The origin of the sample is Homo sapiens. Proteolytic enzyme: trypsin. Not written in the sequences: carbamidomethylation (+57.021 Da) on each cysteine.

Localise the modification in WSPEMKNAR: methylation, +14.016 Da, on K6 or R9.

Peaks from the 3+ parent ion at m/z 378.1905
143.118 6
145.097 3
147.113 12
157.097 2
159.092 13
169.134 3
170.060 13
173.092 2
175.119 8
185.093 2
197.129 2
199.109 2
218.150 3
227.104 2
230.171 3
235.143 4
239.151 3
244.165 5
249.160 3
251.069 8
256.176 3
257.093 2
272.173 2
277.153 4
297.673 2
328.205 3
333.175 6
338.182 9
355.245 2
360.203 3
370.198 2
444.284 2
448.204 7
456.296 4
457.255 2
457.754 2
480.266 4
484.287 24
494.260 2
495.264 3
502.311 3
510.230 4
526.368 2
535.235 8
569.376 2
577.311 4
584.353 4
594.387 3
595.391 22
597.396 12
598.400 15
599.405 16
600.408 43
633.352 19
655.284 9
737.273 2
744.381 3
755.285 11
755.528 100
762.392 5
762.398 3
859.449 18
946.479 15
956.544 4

K6 bears the modification, and the peptide is WSPEMK[Methyl]NAR. y1 at 175.119 and y3 at 360.203 will fit K6 but will not fit R9.

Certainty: 90%
Peak annotations: imm. W (159.09); y1 (175.12); y3 (360.20); y4 (502.31); y5 (633.35); y6-H2O (744.38); y6 (762.39); y7 (859.45); y8 (946.48)